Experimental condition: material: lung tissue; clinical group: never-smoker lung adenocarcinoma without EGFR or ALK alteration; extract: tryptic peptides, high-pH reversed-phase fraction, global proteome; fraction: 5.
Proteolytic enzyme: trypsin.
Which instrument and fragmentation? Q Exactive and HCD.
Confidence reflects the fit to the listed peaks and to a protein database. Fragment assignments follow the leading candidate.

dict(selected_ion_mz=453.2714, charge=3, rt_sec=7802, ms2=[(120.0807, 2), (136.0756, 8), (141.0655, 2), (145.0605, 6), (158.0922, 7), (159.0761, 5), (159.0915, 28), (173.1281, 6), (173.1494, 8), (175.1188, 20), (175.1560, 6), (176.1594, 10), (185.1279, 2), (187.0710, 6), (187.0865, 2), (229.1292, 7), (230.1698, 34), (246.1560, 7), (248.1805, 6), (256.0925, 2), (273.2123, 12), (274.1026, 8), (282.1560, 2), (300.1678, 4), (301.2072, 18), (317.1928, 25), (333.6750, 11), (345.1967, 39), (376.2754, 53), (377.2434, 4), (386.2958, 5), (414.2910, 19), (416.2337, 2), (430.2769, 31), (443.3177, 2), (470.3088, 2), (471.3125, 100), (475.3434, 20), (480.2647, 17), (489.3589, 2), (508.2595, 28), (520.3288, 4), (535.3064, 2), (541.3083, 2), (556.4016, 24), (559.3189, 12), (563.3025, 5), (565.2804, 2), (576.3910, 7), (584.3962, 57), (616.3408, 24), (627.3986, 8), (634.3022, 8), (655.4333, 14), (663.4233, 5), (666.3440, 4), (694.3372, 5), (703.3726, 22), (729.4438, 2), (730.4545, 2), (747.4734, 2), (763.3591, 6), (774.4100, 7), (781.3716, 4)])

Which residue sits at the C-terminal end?
R = arginine.

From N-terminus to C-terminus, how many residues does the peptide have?
12 amino acid residues.

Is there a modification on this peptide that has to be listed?
Yep: a TMT 6/10/11-plex tag on the N-terminus.

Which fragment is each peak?
y1 +R at 175.1188, y2 +A at 246.1560, y3 +A at 317.1928, y4 +L at 430.2769, y5 +E at 559.3189, y6 +G at 616.3408, y7 +S at 703.3726, y8 +A at 774.4100, b1 +[TMT6plex]-A at 301.2072, b2 +L at 414.2910, b3 +G at 471.3125, b4 +L at 584.3962, b5 +A at 655.4333, y1-NH3 at 158.0922, y2-NH3 at 229.1292, y3-NH3 at 300.1678, y5-H2O at 541.3083, a1 at 273.2123, a2 at 386.2958, a3 at 443.3177, a4 at 556.4016, internal-AS-H2O at 141.0655, internal-SG at 145.0605, internal-AS at 159.0761, internal-LA at 185.1279, internal-GE at 187.0710, internal-SGE-H2O at 256.0925, internal-SGE at 274.1026, intact tag at 230.1698

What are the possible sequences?
1. [TMT6plex]-ALGLASGELAAR | 0.99

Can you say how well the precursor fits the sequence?
Error in ppm: -0.3 (calculated m/z 453.2715).

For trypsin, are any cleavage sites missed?
None present.

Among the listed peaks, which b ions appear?
b1, b2, b3, b4 and b5.